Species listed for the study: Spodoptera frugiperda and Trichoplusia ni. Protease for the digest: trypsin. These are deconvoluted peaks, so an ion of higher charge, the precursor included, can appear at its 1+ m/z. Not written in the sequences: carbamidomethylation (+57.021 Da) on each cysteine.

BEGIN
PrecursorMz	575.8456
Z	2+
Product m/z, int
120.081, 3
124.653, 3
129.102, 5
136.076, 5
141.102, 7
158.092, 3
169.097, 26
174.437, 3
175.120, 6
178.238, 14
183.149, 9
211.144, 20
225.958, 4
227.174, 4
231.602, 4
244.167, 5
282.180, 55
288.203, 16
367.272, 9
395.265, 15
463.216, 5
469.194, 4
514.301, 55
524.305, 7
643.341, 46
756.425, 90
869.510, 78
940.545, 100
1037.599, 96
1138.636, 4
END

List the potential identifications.
- LPALLEPELR	firm

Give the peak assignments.
mz,ion
175.120,y1+ +R
288.203,y2+ +L
514.301,y4+ +PE
643.341,y5+ +E
756.425,y6+ +L
869.510,y7+ +L
940.545,y8+ +A
1037.599,y9+ +P
211.144,b2+ +LP
282.180,b3+ +A
395.265,b4+ +L
158.092,y1-NH3+
183.149,a2+
367.272,a4+
141.102,PA-CO internal
169.097,PA internal
227.174,LL internal
524.305,PALLE internal